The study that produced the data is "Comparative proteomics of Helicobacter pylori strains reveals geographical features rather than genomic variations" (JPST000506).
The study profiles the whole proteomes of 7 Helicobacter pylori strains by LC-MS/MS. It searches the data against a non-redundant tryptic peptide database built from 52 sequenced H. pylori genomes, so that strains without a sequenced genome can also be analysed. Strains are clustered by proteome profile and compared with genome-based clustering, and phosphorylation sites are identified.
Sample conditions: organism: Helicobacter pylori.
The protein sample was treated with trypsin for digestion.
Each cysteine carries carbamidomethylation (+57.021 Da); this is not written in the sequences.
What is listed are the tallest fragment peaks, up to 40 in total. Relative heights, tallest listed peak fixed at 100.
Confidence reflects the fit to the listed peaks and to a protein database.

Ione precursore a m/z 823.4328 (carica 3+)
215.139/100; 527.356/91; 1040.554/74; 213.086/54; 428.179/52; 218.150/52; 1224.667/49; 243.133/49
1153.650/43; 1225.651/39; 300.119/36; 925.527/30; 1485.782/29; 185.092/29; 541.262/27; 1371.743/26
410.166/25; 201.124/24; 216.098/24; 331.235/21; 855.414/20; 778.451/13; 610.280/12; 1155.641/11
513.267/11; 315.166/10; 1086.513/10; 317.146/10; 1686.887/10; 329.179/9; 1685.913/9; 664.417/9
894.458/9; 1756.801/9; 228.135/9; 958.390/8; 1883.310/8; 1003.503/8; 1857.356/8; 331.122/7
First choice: IEPDSQLSLNFAIDFNHPVIAK
Est. probability: 0.99
Competing matches: nothing close
Modifications: none; Molecular formula: C113H174N28O34; Monoisotopic mass: 2467.2747 Da; Mass error: +0.7 ppm; Matched intensity: 82%; Taxon: Helicobacter pylori; Observed mass: 2467.277 Da; Order not shown by the fragments: I1-E2, P3-L7, S8-L9, P18-V19, A21-K22
Identified fragments:
  215.139 a2
  527.356 y5
  1040.554 y9
  213.086 internal PD
  428.179 internal PDSQ
  218.150 y2
  1224.667 y11
  243.133 b2
  1153.650 y10
  300.119 internal PDS
  925.527 y8
  1485.782 y13
  185.092 internal PD-CO
  541.262 internal PDSQL
  1371.743 y12
  201.124 y2-NH3
  216.098 internal SQ
  331.235 y3
  778.451 y7
  315.166 internal SLN
  329.179 internal SQL
  1685.913 y15
  664.417 y6
  228.135 internal LN
  331.122 internal DSQ